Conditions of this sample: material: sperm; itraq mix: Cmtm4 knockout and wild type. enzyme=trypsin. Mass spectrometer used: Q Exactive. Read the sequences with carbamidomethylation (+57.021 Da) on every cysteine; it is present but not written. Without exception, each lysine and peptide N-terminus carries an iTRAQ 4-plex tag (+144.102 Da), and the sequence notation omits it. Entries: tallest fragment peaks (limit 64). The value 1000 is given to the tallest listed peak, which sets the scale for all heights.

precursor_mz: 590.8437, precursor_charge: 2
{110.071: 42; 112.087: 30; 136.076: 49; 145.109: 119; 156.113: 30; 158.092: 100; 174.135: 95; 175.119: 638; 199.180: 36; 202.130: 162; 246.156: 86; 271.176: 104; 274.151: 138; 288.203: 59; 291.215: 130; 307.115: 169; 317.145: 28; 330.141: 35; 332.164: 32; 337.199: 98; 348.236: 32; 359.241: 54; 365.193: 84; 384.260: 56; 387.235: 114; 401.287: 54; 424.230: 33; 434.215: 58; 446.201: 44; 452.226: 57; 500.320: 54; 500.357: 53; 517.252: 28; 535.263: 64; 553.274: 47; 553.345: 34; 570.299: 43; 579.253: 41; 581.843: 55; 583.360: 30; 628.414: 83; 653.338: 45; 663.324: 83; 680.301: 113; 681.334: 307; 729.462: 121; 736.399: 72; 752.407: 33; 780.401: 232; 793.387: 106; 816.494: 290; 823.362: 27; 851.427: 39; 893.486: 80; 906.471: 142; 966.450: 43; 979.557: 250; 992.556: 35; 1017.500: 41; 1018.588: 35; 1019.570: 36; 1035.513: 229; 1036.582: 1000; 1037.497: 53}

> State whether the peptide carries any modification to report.
No, there is none to report.

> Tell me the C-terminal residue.
R = arginine.

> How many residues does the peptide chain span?
A total of 9 residues.

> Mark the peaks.
| m/z | ion |
|---|---|
| 112.087 | immonium R-NH3 |
| 136.076 | immonium Y |
| 145.109 | whole tag |
| 158.092 | y1-NH3 |
| 174.135 | a1 |
| 175.119 | y1 |
| 202.130 | b1 |
| 271.176 | y2-NH3 |
| 288.203 | y2 |
| 317.145 | int. STQ |
| 337.199 | a2 |
| 365.193 | b2 |
| 384.260 | y3-NH3 |
| 401.287 | y3 |
| 424.230 | a3 |
| 434.215 | b3-H2O |
| 452.226 | b3 |
| 500.357 | y4 |
| 535.263 | b4-H2O |
| 553.274 | b4 |
| 581.843 | precursor-H2O^2 |
| 628.414 | y5 |
| 653.338 | a5 |
| 663.324 | b5-H2O |
| 681.334 | b5 |
| 729.462 | y6 |
| 752.407 | a6 |
| 780.401 | b6 |
| 816.494 | y7 |
| 893.486 | b7 |
| 979.557 | y8 |

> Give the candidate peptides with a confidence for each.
{"GYSTQVLLR": "firm"}

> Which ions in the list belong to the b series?
b1, b2, b3, b4, b5, b6 and b7.

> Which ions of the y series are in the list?
y1, y2, y3, y4, y5, y6, y7 and y8.